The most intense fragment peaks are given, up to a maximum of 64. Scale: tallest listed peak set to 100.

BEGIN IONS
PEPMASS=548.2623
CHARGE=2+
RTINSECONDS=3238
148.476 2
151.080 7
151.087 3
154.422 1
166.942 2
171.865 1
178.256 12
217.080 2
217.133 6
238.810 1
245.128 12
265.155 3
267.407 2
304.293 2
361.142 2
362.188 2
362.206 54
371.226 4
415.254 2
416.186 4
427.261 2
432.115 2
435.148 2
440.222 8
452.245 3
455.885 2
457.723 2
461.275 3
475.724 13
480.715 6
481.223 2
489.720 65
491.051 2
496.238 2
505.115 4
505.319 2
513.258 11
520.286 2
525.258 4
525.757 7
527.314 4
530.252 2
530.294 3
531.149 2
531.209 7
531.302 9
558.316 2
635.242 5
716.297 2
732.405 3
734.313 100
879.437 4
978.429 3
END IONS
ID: SEM(+15.99)DRVPFV (very likely, 95%)
Mods: oxidation on M3; Elemental formula: C47H74N12O16S; Monoisotopic mass: 1094.5066 Da; Mass error: +3.1 ppm; Share of listed intensity explained: 68%; Cleavages seen: 6 of 8; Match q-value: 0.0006; Protein: Signal transducer and activator of transcription 6 (STAT6, P42226); Taxon: Homo sapiens; Neutral mass: 1094.510 Da; Order not fixed by the main ion series: S1-E2, D4-R5
Labelled peaks: b2 at 217.080, int PF-CO at 217.133, int PF at 245.128, y2 at 265.155, y3 at 362.206, b7²⁺ at 416.186, y7²⁺ at 440.222, y4 at 461.275, b8-H2O²⁺ at 480.715, b8²⁺ at 489.720, b5 at 635.242, b6-H2O at 716.297, y6 at 732.405, b6 at 734.313, y7 at 879.437, b8 at 978.429

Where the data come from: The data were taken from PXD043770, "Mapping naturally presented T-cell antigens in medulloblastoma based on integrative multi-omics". Sample from Homo sapiens. Sample conditions: material: brain tumor tissue; clinical group: medulloblastoma; extract: HLA class I immunoprecipitation (W6/32). Prep note: protease digestion skipped. Acquisition details: instrument Orbitrap Fusion Lumos, fragmentation CID.